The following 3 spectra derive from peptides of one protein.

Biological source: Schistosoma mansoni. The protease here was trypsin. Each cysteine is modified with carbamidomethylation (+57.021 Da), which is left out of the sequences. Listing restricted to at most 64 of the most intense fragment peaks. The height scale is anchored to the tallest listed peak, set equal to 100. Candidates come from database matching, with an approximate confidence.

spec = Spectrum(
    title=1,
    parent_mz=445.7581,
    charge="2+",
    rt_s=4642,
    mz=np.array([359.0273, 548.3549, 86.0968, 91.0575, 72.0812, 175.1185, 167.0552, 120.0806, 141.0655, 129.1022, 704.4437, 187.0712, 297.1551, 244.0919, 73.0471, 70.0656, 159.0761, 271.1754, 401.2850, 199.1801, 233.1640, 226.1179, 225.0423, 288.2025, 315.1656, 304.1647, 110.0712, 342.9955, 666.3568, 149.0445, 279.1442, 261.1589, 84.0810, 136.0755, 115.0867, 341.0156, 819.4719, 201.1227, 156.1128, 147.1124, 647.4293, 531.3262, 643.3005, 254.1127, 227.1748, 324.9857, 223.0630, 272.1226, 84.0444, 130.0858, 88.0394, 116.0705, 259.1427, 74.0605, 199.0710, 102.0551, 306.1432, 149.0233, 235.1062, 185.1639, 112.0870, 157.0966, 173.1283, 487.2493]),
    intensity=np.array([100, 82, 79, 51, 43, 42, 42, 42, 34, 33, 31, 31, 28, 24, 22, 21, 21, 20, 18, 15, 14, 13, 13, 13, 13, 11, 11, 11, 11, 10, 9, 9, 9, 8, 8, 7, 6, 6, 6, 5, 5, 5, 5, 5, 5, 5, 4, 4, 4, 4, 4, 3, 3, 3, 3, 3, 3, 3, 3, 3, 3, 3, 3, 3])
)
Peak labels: [(175.1185, "y1 +R"), (288.2025, "y2 +I"), (401.2850, "y3 +I"), (548.3549, "y4 +F"), (647.4293, "y5 +V"), (704.4437, "y6 +G"), (819.4719, "y7 +D"), (187.0712, "b2 +AD"), (244.0919, "b3 +G"), (271.1754, "y2-NH3"), (531.3262, "y4-NH3"), (159.0761, "a2"), (129.1022, "internal GV-CO"), (157.0966, "internal GV"), (199.1801, "internal II-CO"), (227.1748, "internal II"), (233.1640, "internal FI-CO"), (261.1589, "internal FI"), (272.1226, "internal DGV"), (304.1647, "internal GVF"), (72.0812, "V immonium"), (86.0968, "L/I immonium"), (88.0394, "D immonium"), (112.0870, "R-NH3 immonium"), (120.0806, "F immonium")]
Leading candidate: ADGVFIIR
Confidence in the match: 0.99

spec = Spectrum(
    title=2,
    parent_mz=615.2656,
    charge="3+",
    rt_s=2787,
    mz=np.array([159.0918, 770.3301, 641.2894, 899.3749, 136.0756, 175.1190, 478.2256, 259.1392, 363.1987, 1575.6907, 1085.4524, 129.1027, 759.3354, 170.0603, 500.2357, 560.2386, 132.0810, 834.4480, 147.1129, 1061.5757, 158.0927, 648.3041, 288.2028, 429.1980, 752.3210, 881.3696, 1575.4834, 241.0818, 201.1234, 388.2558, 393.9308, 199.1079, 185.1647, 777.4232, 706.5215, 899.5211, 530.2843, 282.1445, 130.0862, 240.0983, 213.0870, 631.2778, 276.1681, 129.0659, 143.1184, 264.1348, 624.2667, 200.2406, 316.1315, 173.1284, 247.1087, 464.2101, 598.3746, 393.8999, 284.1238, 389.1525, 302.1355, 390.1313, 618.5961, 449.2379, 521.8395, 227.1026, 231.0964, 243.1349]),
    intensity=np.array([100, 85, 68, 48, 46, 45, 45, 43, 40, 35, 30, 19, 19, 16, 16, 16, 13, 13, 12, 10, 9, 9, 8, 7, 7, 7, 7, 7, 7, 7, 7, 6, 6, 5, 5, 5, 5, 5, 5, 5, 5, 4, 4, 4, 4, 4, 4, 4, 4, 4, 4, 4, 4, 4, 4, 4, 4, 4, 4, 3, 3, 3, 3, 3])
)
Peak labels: [(175.1190, "y1 +R"), (276.1681, "y2 +T"), (363.1987, "y3 +S"), (478.2256, "y4 +D"), (641.2894, "y5 +Y"), (770.3301, "y6 +E"), (899.3749, "y7 +E"), (1085.4524, "y8 +W"), (560.2386, "b5"), (631.2778, "b6 +A"), (759.3354, "b7 +Q"), (158.0927, "y1-NH3"), (259.1392, "y2-NH3"), (624.2667, "y5-NH3"), (752.3210, "y6-H2O"), (881.3696, "y7-H2O"), (199.1079, "internal PT"), (213.0870, "internal TE-H2O"), (231.0964, "internal TE"), (284.1238, "internal TEA-H2O"), (302.1355, "internal TEA"), (316.1315, "internal WE"), (429.1980, "internal PTTE"), (500.2357, "internal PTTEA"), (136.0756, "Y immonium"), (159.0918, "W immonium")]
Leading candidate: MPTTEAQWEEYDSTR
Confidence in the match: 0.99

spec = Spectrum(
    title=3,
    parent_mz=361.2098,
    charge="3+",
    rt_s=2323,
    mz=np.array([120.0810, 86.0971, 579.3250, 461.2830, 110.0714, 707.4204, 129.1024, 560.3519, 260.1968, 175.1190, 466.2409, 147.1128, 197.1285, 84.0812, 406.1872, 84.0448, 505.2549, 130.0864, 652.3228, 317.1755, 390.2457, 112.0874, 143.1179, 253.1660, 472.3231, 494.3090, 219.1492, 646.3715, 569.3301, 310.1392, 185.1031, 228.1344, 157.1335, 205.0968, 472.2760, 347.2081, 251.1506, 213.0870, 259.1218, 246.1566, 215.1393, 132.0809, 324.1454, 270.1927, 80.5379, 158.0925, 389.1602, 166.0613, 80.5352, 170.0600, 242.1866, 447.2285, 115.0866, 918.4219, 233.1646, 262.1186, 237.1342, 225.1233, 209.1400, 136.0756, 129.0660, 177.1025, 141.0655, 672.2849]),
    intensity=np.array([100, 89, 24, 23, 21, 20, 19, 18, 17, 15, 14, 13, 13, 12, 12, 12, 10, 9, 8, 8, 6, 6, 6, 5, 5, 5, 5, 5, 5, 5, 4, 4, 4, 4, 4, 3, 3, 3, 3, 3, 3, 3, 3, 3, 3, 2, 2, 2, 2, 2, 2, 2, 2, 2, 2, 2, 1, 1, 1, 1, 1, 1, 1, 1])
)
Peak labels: [(175.1190, "y1 +R"), (390.2457, "y3 +SK"), (461.2830, "y4 +A"), (560.3519, "y5 +V"), (707.4204, "y6 +F"), (205.0968, "b2 +FG"), (262.1186, "b3 +G"), (158.0925, "y1-NH3"), (177.1025, "a2"), (228.1344, "internal GGI"), (84.0812, "K-NH3 immonium"), (86.0971, "L/I immonium"), (112.0874, "R-NH3 immonium"), (120.0810, "F immonium")]
Leading candidate: FGGIFVASKR
Confidence in the match: 0.99
Probably mixed in: TWHVEHFVCAR [z=4] - y2 246.1566, y3 406.1872, y4 505.2549, y5 652.3228, y7 918.4219

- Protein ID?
  Innexin (inx, A0A3Q0KNK2).

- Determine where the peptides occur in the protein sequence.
  MPTTEAQWEEYDSTR (88-102), FGGIFVASKR (194-203), ADGVFIIR (397-404).

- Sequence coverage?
  33/453 residues (7%).